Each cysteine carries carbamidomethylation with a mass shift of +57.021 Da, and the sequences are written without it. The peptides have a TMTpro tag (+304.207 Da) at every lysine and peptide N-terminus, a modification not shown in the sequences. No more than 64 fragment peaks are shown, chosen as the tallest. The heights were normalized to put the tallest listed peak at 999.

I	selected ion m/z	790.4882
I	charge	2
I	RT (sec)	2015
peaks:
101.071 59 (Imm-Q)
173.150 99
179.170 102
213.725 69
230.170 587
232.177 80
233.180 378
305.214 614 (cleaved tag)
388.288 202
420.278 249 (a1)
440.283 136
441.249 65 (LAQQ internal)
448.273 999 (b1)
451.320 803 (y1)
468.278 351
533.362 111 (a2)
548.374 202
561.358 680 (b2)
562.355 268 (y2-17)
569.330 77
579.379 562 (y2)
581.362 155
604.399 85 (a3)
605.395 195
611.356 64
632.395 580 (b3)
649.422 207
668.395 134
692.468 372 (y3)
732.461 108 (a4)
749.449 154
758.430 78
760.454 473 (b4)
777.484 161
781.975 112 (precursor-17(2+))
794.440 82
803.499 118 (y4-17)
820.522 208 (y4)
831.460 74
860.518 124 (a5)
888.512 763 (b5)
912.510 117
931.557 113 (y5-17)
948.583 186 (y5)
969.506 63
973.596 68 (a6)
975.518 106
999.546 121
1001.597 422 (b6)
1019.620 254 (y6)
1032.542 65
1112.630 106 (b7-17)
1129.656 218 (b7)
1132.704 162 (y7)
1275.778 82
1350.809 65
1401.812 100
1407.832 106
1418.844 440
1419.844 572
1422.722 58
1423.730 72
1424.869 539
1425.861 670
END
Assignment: E[Methyl]LAQQIQK (very likely)
PTMs: methylation on E1 | Molecular formula: C58[13C]14H124N14[15N]4O20 | Calculated monoisotopic mass: 1578.9590 Da | Precursor error: +1.8 ppm | Bonds covered: 7 of 7 | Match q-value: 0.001 | Precursor neutral mass: 1578.962 Da | Stretches of unproven order: none

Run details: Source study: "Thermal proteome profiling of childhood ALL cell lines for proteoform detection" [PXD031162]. The sample material stems from Homo sapiens. Digestion was done with trypsin. Fragmentation was carried out by HCD, with Q Exactive HF as the instrument.